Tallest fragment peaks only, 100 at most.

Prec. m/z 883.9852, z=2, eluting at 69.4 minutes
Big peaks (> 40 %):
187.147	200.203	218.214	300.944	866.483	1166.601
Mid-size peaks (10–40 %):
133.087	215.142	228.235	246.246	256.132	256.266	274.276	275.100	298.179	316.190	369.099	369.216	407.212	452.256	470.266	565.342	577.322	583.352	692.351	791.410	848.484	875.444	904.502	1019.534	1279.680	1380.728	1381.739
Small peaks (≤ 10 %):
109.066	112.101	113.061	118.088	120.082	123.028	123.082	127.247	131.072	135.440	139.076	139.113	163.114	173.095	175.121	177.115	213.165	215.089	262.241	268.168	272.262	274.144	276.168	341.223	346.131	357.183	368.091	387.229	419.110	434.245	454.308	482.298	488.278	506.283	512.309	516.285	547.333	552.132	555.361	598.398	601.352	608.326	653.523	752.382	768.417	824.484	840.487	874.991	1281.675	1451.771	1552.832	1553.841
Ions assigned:
120.082,immonium F
173.095,int(TA)
175.121,y1
187.147,a2
215.142,b2
256.132,int(TAT-H2O)
274.144,int(TAT)
276.168,y2
298.179,b3-H2O
316.190,b3
369.216,b4-H2O
387.229,b4
407.212,y3
470.266,b5-H2O
488.278,b5
506.283,y4
577.322,y5
583.352,b6-H2O
601.352,b6
692.351,y6
791.410,y7
874.991,precursor-H2O^2
904.502,y8
1019.534,y9
1166.601,y10
1279.680,y11
1380.728,y12
1381.739,y12 iso1
1451.771,y13
1552.832,y14
1553.841,y14 iso1
Proposed sequence: TLTATIFDLVDAVMTR (confidence 0.99)
Formula: C78H131N19O25S
Share of listed intensity explained: 48%
Precursor neutral mass: 1765.956 Da
Order not fixed by the main ion series: T1-L2

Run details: The sample: material: bacterial cells; medium: meat simulation medium; time: exponential growth phase. enzyme=trypsin. The mass spectrometer used was Q Exactive HF-X, with HCD as the fragmentation method.